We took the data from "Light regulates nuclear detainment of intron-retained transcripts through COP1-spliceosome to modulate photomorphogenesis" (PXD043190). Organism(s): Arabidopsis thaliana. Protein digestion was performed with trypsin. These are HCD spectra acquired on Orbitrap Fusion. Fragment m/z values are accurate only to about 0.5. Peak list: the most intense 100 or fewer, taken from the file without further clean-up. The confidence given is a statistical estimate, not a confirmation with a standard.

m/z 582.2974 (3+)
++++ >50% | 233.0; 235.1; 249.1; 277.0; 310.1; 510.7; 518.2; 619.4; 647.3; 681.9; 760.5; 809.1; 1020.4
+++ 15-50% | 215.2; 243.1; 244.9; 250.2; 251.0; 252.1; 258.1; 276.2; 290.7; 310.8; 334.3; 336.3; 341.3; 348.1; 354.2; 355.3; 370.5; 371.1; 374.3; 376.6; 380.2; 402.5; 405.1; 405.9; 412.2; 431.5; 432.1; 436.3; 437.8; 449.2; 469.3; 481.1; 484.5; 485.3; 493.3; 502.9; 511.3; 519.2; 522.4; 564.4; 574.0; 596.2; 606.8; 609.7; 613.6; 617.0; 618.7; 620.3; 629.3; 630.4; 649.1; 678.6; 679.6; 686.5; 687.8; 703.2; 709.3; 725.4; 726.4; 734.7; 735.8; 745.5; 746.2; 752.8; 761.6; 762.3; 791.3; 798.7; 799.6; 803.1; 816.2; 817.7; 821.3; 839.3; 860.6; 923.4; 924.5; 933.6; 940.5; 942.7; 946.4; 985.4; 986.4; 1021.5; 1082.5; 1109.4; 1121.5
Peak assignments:
276.2 → y2
405.1 → y3
518.2 → y4
647.3 → y5
760.5 → y6
923.4 → y7
1020.4 → y8
510.7 → y8^2+
1121.5 → y9
686.5 → y11^2+
277.0 → b2
725.4 → b6
985.4 → b8
735.8 → b12^2+
258.1 → y2-18
249.1 → a2
596.2 → a5
493.3 → b8^2+ or b4-18
519.2 → y4 M+1
761.6 → y6 M+1
1021.5 → y8 M+1
Possible peptides: {"FEPHLTPYIELEEK": "confident, 99%"}
Chemical formula: C82H121N17O25 | Explained intensity: 32% | Bond coverage: 10 of 13 | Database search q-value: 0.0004 | Observed mass: 1743.870 Da | Specificity: one end was not made by the enzyme